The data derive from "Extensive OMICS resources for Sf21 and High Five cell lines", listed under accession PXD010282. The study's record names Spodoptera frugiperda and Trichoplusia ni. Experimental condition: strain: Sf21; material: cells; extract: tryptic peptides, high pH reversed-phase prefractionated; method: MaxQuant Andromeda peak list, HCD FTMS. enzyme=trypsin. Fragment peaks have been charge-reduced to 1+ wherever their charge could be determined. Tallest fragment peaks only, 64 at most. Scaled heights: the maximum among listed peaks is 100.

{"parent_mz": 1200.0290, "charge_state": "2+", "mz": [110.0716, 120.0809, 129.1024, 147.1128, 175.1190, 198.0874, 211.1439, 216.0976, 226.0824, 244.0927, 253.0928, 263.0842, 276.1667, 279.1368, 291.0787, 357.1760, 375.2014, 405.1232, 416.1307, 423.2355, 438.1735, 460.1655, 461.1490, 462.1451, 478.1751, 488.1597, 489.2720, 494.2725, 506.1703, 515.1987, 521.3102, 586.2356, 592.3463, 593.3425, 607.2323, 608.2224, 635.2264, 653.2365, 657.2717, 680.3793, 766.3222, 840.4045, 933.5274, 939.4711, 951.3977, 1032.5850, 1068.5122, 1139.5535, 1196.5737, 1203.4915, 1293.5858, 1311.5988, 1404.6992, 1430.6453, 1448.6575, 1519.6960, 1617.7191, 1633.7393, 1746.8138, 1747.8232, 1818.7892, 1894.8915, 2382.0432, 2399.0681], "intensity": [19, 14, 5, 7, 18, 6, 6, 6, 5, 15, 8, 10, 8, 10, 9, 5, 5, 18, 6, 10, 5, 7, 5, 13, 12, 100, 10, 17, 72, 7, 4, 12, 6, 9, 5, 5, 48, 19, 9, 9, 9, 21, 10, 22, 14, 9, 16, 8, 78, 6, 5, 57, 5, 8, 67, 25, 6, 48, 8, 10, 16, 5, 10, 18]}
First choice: C(pyrocam)FNTFINAHDGAEVC(cam)SVAFTR (75%)
Precursor neutral mass: 2398.043 Da
Peak identities: 488.1597 b(4)-18, 1196.5737 y(11), 506.1703 b(4), 1448.6575 y(13), 1311.5988 y(12), 1633.7393 y(15), 635.2264 b(5)-18, 1519.6960 y(14), 939.4711 y(8), 840.4045 y(7), 110.0716 immonium H, 653.2365 b(5), 405.1232 b(3), 175.1190 y(1), 2399.0681 precursor, 494.2725 y(4), 1068.5122 y(9), 244.0927 internal-DGA, 951.3977 b(8), 120.0809 immonium F, 478.1751 a(4), 1747.8232 y(16) iso1, 263.0842 a(2), 423.2355 y(3), 291.0787 b(2), 680.3793 y(6), 766.3222 b(6), 657.2717 b(12)-18(2+), 593.3425 y(5), 1746.8138 y(16), 1139.5535 y(10), 276.1667 y(2), 253.0928 internal-HD, 1430.6453 y(13)-18, 198.0874 internal-NT-18, 216.0976 internal-NT, 1203.4915 b(10), 1293.5858 y(12)-18, 375.2014 internal-FIN, 438.1735 internal-NAHD, 357.1760 internal-GAEV